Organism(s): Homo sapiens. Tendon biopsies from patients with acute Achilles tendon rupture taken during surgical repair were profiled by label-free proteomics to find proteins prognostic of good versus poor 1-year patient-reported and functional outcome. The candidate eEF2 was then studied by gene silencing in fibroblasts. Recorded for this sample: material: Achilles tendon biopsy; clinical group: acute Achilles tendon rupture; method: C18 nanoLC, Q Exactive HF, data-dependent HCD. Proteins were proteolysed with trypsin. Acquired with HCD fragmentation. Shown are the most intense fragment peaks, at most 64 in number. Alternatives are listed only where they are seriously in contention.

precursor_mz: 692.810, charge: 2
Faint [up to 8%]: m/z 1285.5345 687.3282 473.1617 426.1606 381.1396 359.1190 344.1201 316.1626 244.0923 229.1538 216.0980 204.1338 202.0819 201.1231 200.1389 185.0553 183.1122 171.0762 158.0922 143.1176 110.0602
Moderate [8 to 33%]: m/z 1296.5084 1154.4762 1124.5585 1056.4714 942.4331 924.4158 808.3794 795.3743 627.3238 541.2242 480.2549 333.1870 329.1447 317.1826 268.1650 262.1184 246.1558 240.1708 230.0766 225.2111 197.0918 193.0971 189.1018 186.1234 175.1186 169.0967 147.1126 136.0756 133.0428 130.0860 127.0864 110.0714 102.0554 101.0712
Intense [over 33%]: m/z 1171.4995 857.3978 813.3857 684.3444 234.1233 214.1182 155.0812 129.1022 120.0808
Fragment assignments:
y1 +R 175.1186
y2 +A 246.1558
y3 +S 333.1870
y4 +F 480.2549
y5 +F 627.3238
y6 +G 684.3444
y7 +E 813.3857
y8 +E 942.4331
y9 +N 1056.4714
y10 +D 1171.4995
y11 +N 1285.5345
b2 +VN 214.1182
b3 +D 329.1447
y1-NH3 158.0922
y3-NH3 316.1626
y7-H2O 795.3743
y8-H2O 924.4158
y10-NH3 1154.4762
b2-NH3 197.0918
b4-NH3 426.1606
a2 186.1234
internal-ND-CO 202.0819
internal-NE-CO 216.0980
internal-ND 230.0766
internal-NE 244.0923
internal-NDN 344.1201
internal-DNE 359.1190
internal-NDNE 473.1617
immonium E 102.0554
immonium F 120.0808
Rank 1: VNDNEEGFFSAR (confidence 99%)
Elemental formula: C59H85N17O22 | Share of listed intensity explained: 49% | Cleavages seen: 11 of 11 | Protein match: Fibrinogen beta chain (FGB, P02675) | Position in protein: 33-44 | Protein's organism: Homo sapiens | Measured neutral mass: 1383.605 Da | Residues whose order the peaks leave open: none